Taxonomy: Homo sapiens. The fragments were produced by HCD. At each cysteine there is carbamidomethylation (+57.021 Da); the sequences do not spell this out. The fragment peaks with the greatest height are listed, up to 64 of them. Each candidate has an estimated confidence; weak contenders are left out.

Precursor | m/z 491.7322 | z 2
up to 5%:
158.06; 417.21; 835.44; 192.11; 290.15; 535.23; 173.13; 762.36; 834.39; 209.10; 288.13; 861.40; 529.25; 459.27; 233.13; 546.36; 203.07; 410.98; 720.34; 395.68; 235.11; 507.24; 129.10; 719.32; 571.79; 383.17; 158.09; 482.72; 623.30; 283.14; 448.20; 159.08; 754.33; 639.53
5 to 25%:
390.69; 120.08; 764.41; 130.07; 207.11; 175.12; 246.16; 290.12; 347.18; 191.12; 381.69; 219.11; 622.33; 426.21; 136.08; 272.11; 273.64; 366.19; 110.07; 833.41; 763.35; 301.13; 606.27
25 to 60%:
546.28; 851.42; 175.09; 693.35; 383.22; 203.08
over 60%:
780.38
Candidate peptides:
#1 MASFYHAR [0.99]
Theoretical neutral mass: 981.4491 Da
Protein match: LRP2-binding protein (LRP2BP, Q9P2M1)
Protein's organism: Homo sapiens
Residues the ladder does not order: none
Peaks accounted for: 780.38 is y6, 546.28 is y4, 851.42 is y7, 175.09 is a2, 693.35 is y5, 383.22 is y3, 203.08 is b2, 390.69 is y6++, 120.08 is immonium F, 207.11 is internal SF-CO, 175.12 is y1, 246.16 is y2, 290.12 is b3, 347.18 is y5++, 381.69 is y6-H2O++, 426.21 is y7++, 136.08 is immonium Y, 272.11 is b3-H2O, 273.64 is y4++, 366.19 is y3-NH3, 110.07 is immonium H, 833.41 is y7-H2O, 763.35 is y6-NH3, 301.13 is internal YH, 417.21 is y7-H2O++, 535.23 is internal SFYH, 762.36 is y6-H2O, 834.39 is y7-NH3, 209.10 is internal HA, 529.25 is y4-NH3, 235.11 is internal SF, 158.09 is y1-NH3, 159.08 is internal AS
Looks chimeric with: FAAAYNLGR (2+, m/z 491.76): 219.11 is b2, 290.15 is b3, 459.27 is y4, 622.33 is y5, 764.41 is y7, 835.44 is y8